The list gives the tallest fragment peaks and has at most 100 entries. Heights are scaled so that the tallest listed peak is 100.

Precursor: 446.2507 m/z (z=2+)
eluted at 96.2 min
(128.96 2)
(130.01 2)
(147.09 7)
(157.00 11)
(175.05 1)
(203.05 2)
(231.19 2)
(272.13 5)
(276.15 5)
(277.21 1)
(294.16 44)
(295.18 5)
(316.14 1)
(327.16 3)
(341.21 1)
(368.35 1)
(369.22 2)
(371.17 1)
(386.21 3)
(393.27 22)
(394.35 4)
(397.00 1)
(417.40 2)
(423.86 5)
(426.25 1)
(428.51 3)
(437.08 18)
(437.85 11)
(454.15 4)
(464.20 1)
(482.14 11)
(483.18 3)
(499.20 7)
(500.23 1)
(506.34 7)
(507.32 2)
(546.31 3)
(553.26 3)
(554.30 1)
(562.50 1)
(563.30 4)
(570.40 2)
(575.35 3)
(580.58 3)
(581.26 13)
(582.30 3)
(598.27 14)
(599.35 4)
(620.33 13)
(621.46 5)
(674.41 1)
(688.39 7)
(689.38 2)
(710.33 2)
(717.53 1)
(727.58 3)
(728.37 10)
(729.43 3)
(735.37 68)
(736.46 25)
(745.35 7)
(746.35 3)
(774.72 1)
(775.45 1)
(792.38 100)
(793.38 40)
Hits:
1) VGDNLVFK (0.99)
Error: +0.8 ppm; Share of listed intensity explained: 83%; Neutral mass: 890.487 Da
Fragment annotation: 147.09 -> y1; 294.16 -> y2; 393.27 -> y3; 506.34 -> y4; 620.33 -> y5; 735.37 -> y6; 792.38 -> y7; 157.00 -> b2; 272.13 -> b3; 386.21 -> b4; 499.20 -> b5; 598.27 -> b6; 745.35 -> b7; 276.15 -> y2-H2O; 482.14 -> b5-NH3; 581.26 -> b6-NH3; 728.37 -> b7-NH3; 437.08 -> parent-H2O²⁺; 394.35 -> y3+i; 483.18 -> b5-NH3+i; 500.23 -> b5+i; 507.32 -> y4+i; 582.30 -> b6-NH3+i; 599.35 -> b6+i; 621.46 -> y5+i; 729.43 -> b7-NH3+i; 736.46 -> y6+i; 746.35 -> b7+i; 793.38 -> y7+i

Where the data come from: Sampled organism(s): Lathyrus oleraceus. The digestion used trypsin. Mass spectrometer LTQ Orbitrap, fragmentation CID. Low-resolution MS/MS; allow 0.5 m/z on fragment masses.